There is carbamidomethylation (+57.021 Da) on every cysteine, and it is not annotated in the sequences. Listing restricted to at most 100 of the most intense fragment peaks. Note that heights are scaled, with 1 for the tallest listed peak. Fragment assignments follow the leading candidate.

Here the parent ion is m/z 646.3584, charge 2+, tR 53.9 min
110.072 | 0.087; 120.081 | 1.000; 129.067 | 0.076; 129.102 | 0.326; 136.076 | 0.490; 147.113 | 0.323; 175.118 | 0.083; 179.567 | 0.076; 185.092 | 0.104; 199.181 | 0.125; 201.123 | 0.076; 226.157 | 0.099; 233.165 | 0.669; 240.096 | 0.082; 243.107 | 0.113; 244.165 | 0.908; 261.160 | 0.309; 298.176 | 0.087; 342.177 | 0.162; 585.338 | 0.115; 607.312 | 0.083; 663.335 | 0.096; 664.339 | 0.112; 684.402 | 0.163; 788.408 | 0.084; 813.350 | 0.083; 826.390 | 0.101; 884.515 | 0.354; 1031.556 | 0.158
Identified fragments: 147.113: y1 +K | 244.165: y2 +P | 585.338: y5 +NQV | 684.402: y6 +V | 884.515: y8 +SL | 1031.556: y9 +M(ox) | 261.160: b2 +FL | 129.102: y1-H2O | 226.157: y2-H2O | 233.165: a2 | 201.123: int. SL | 243.107: int. NQ | 342.177: int. VNQ | 120.081: F immonium
Suggested sequence: FLM(ox)SLVNQVPK (99%)
Calculated mass: 1290.7006 Da
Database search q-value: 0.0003
Stretches of unproven order: F1-L2, S4-L5, N7-V9

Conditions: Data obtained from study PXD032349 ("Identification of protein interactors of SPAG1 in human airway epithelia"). Species sampled: Homo sapiens. Digested with trypsin. The instrument in this experiment was Q Exactive HF; ions were fragmented by HCD.